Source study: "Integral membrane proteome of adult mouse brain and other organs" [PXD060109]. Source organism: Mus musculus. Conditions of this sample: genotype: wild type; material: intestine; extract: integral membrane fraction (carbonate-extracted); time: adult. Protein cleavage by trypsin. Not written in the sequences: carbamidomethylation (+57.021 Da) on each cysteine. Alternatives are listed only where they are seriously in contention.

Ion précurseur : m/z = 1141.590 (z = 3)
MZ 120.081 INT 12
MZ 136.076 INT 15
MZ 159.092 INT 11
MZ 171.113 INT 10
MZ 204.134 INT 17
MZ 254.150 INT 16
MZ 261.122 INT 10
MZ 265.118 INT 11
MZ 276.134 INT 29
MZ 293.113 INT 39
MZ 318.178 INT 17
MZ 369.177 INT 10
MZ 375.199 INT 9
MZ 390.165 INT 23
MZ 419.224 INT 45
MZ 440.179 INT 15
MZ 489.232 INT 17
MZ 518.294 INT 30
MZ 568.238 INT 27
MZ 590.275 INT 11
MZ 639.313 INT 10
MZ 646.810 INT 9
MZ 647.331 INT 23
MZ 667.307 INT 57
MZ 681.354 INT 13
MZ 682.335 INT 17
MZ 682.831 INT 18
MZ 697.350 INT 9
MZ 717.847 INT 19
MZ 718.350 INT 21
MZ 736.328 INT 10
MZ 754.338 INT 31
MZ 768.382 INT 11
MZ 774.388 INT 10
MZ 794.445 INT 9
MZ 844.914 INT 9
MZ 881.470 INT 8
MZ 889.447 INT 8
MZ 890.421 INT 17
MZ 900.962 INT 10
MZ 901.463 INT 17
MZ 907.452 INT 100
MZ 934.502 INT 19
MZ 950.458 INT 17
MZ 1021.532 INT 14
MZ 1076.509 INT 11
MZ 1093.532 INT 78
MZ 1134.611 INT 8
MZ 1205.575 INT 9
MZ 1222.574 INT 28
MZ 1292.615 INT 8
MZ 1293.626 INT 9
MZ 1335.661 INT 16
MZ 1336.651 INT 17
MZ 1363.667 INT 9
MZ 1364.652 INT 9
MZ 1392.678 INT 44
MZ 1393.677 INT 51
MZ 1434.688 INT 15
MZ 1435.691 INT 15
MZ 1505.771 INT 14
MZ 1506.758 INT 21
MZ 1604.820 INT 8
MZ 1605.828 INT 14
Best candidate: YEFQVSPVGDGLAALGTLVLGLEWPYEVTNGK (99%)
PTMs: none | Measured neutral mass: 3421.748 Da | Order taken from the database: Y1-E2, P7-V8, G9-L12, L15-V19, P25-Y26, G31-K32
Peak identities:
- 120.081: F immonium
- 136.076: Y immonium
- 159.092: W immonium
- 171.113: int GL
- 204.134: y2
- 254.150: int PVG
- 261.122: int PY
- 265.118: a2
- 276.134: int FQ
- 293.113: b2
- 318.178: y3
- 369.177: int PVGD
- 375.199: int FQV
- 390.165: int PYE
- 419.224: y4
- 440.179: b3
- 489.232: int PYEV
- 518.294: y5
- 568.238: b4
- 639.313: a5
- 647.331: y6
- 667.307: b5
- 736.328: b6-H2O
- 754.338: b6
- 889.447: y8-H2O
- 890.421: y8-NH3
- 901.463: y16-NH3^2
- 907.452: y8
- 950.458: b8
- 1076.509: y9-NH3
- 1093.532: y9
- 1222.574: y10
- 1292.615: b12
- 1293.626: b12 13C
- 1335.661: y11
- 1363.667: b13
- 1392.678: y12
- 1393.677: y12 13C
- 1434.688: b14
- 1435.691: b14 13C
- 1505.771: y13